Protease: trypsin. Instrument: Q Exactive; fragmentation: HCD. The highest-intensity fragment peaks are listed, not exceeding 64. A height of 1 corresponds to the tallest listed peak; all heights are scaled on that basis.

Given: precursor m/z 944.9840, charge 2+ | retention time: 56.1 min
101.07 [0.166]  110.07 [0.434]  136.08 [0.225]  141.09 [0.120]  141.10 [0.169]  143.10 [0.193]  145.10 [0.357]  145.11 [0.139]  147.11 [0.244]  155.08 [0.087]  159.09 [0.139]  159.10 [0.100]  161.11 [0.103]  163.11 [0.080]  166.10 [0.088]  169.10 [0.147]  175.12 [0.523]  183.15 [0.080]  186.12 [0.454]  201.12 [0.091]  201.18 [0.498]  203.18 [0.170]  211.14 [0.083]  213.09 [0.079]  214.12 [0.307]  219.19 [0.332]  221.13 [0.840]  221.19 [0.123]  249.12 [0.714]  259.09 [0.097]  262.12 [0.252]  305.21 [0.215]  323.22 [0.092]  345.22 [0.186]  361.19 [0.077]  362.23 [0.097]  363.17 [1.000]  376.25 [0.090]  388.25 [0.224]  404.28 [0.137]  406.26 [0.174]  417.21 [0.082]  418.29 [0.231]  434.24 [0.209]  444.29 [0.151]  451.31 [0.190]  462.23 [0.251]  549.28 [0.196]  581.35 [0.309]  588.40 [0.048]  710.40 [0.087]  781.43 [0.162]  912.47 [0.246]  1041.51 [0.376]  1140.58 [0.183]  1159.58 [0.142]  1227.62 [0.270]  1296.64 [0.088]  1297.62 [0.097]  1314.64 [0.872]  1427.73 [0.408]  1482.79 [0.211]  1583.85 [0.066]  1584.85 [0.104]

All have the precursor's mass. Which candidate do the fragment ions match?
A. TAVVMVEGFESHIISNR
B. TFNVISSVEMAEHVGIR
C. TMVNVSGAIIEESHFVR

B, namely TFNVISSVEMAEHVGIR.

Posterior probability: 99%
Labelled peaks: imm(H) at 110.07, y1 at 175.12, int(NV-28) at 186.12, int(IS) at 201.12, int(NV) at 214.12, a2 at 221.13, b2 at 249.12, int(FN) at 262.12, y3 at 345.22, int(FNV) at 361.19, b3 at 363.17, y4 at 444.29, b4 at 462.23, y5 at 581.35, y6 at 710.40, y7 at 781.43, y8 at 912.47, y9 at 1041.51, y10 at 1140.58, y11 at 1227.62, y12-18 at 1296.64, y12-17 at 1297.62, y12 at 1314.64, y13 at 1427.73